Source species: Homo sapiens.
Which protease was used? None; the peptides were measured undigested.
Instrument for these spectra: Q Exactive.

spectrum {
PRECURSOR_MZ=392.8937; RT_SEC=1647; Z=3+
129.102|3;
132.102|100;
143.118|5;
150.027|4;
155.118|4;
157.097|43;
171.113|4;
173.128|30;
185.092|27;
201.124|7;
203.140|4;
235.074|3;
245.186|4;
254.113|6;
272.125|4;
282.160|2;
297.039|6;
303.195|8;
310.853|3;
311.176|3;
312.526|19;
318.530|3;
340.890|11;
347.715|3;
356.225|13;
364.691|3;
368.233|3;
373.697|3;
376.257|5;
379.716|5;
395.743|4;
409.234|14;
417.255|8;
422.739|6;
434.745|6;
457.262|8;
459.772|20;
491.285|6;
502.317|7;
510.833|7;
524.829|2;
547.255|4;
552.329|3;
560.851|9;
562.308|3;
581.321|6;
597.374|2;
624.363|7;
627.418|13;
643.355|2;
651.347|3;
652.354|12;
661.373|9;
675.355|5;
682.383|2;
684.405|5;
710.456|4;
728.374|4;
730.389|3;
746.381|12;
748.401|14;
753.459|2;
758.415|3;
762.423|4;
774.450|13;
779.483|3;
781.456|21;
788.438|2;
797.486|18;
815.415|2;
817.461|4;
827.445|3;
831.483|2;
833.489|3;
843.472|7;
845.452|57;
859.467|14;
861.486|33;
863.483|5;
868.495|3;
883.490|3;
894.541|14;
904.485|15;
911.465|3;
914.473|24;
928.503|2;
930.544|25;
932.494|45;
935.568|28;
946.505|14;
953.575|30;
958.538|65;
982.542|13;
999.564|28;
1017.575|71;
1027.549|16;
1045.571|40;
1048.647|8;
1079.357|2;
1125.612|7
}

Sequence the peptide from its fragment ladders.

At charge 3+, a precursor m/z of 392.8937 gives a neutral mass of 1175.659 Da.

y fragments, read from the C-terminus, starting with one water and one proton (19.018):
y1 132.102: +113.084 = L/I
y2 245.186: +113.084 = L/I
y? 502.317: +257.131 = a gap that fits A + W, or E + K, or R + T (order open)
Step from the last y ion to MH+: 674.35 = an unread stretch

We read the b series from the N-terminus, starting from a proton (1.007):
b2 185.092: +184.085 = a gap that fits P + S (order open)
b3 272.125: +87.033 = S
b5 547.255: +275.130 = a gap that fits F + Q, or K + M(+15.99) (order open)
b6 675.355: +128.100 = K
b7 746.381: +71.026 = A
b8 845.452: +99.071 = V
b9 932.494: +87.042 = S
b10 1045.571: +113.077 = L/I
Whole peptide (MH+, less water) minus the last b ion: 113.08 = L/I

The steps fix {184.085}S{275.130}KAVSLL, where a mass stands for residues that they leave open. Any L could be I.

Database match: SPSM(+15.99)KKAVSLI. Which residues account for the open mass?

Gap 184.085 -> SP (184.085)
Gap 275.130 -> M(+15.99)K (275.130)
Total: 1175.658 Da calculated, 1175.659 Da from the precursor.

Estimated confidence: 0.99
Annotated peaks: 132.102 (y1); 157.097 (a2); 185.092 (b2); 245.186 (y2); 254.113 (b3-H2O); 272.125 (b3); 364.691 (b7-H2O 2+); 373.697 (b7 2+); 502.317 (y5); 547.255 (b5); 675.355 (b6); 682.383 (b7-CH4SO); 728.374 (b7-H2O); 746.381 (b7); 781.456 (b8-CH4SO); 817.461 (a8); 827.445 (b8-H2O); 845.452 (b8); 868.495 (b9-CH4SO); 914.473 (b9-H2O); 932.494 (b9); 1017.575 (a10); 1027.549 (b10-H2O); 1045.571 (b10)